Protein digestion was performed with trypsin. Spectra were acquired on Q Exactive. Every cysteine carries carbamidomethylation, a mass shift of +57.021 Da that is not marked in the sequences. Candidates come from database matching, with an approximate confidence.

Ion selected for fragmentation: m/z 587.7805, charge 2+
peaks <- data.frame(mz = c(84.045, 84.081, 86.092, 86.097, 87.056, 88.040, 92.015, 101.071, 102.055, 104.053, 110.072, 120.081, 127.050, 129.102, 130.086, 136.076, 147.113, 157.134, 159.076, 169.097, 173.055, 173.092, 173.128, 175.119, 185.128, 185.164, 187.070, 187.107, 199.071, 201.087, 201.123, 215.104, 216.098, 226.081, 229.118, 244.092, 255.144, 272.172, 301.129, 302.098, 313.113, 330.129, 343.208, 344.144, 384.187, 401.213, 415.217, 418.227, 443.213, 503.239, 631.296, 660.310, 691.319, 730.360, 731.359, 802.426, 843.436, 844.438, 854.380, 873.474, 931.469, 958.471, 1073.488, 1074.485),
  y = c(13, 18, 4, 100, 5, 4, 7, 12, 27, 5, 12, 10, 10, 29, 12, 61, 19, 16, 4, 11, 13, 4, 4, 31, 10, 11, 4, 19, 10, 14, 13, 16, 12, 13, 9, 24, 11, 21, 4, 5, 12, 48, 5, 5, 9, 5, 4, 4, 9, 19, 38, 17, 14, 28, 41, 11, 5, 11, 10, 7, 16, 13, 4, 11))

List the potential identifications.
NESLAGAMPER
Confidence in the match: 0.98

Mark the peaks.
y1 175.119
y3 401.213
y6 660.310
y7 731.359
y8 844.438
y9 931.469
b2 244.092
y3-17 384.187
b2-18 226.081
b3-18 313.113
b9-17 854.380
a1 87.056
a2 216.098
immonium E-18 84.045
immonium L/I 86.097
immonium E 102.055
immonium M 104.053

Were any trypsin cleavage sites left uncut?
It has none.

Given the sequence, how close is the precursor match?
theoretical_mz=587.7797; error=+1.4 ppm.